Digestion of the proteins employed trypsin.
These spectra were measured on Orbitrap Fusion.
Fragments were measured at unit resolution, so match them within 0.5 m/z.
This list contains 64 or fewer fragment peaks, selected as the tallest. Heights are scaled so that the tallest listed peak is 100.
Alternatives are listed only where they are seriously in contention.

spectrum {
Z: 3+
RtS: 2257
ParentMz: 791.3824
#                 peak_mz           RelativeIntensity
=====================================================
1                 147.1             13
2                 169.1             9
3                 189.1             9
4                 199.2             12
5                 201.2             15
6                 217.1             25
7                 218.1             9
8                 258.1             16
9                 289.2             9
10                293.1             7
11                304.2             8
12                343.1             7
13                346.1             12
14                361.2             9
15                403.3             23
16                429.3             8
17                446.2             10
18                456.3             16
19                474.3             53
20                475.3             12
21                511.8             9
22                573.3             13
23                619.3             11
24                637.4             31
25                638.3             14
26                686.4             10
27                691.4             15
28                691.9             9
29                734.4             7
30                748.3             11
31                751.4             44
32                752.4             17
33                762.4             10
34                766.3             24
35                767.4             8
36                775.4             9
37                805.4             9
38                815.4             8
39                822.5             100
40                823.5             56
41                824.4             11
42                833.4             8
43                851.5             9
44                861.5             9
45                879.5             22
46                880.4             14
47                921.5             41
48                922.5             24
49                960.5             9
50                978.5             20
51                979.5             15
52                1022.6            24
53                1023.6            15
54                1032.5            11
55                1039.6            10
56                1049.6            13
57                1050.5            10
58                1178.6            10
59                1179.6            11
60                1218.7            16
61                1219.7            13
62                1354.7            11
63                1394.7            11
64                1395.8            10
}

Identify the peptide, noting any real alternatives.
#1 TDSGLYEIVSEEQVANYANAAK, probability 0.99

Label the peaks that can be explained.
147.1,y1
189.1,a2
199.2,b2-18
201.2,y2-17
217.1,b2
289.2,y3
304.2,b3
343.1,b4-18
361.2,b4
403.3,y4
446.2,a5
456.3,b5-18 or y5-18
474.3,b5 or y5
619.3,b6-18 or y6-18
637.4,y6 or b6
734.4,y7-17
748.3,b7-18
751.4,y7
752.4,y7 isotope
766.3,b7
767.4,b7 isotope
805.4,y8-17
822.5,y8
823.5,y8 isotope
851.5,a8
861.5,b8-18
879.5,b8
880.4,b8 isotope
921.5,y9
922.5,y9 isotope
960.5,b9-18
978.5,b9
979.5,b9 isotope
1032.5,y10-17
1049.6,y10
1050.5,y10 isotope
1178.6,y11
1394.7,y13
1395.8,y13 isotope

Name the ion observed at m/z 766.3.
The ion b7 gives the peak at m/z 766.3; it corresponds to the first 7 residues (TDSGLYE), charge 1+.

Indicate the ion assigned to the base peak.
The annotation at m/z 822.5 is y8, which stands for the last 8 residues (ANYANAAK), charge 1+.

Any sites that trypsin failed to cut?
Zero missed sites.